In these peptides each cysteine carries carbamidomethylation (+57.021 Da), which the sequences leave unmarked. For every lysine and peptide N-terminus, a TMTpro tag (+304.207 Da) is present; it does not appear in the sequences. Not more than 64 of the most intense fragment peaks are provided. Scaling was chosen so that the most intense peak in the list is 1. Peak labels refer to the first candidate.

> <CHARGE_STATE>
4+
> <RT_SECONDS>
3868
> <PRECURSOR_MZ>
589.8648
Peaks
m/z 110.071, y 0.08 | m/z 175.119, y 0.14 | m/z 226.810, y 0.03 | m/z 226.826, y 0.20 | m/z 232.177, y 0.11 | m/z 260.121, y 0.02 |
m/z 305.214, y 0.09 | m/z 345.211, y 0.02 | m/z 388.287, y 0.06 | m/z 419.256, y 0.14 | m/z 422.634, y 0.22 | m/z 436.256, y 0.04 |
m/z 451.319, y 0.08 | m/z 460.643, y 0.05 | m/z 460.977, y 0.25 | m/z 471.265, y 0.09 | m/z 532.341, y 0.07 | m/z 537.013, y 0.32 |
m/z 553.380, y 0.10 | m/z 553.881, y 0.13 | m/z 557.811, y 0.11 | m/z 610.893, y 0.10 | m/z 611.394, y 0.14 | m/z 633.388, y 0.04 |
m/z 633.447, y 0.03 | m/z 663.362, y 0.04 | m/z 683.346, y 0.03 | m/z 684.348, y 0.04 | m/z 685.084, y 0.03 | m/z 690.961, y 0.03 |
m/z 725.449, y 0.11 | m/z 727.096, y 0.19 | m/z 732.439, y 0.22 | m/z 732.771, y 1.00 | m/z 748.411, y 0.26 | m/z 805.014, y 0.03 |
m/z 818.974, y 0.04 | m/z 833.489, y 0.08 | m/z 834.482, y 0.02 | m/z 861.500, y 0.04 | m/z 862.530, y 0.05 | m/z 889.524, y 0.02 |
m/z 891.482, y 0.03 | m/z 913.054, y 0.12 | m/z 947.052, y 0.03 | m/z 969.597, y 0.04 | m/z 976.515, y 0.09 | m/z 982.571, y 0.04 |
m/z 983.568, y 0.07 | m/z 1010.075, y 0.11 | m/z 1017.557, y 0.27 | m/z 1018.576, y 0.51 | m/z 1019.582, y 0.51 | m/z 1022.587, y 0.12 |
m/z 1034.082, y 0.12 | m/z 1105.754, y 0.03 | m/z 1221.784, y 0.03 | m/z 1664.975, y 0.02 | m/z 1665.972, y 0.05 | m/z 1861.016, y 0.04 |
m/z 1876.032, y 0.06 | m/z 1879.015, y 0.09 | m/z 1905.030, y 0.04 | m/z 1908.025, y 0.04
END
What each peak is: {"175.119": "y1", "633.447": "y5++", "422.634": "y5+++", "690.961": "y6++", "460.977": "y6+++", "805.014": "y8++", "537.013": "y8+++", "862.530": "y9++", "913.054": "y10++", "969.597": "y11++", "419.256": "b1", "532.341": "b2", "633.388": "b3", "748.411": "b4", "861.500": "b5", "818.974": "b9++", "663.362": "internal DDK", "305.214": "tag ion"}
Top candidate: NITDIDDKIIKR
Est. probability: 99%
Theoretical neutral mass: 2355.4307 Da; Mass error: -0.3 ppm; Matched intensity: 27%; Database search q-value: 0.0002; Observed mass: 2355.430 Da; Stretches of unproven order: K8-I9, I10-K11

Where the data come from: Digestion protease: trypsin. For these measurements the instrument was Orbitrap Fusion Lumos.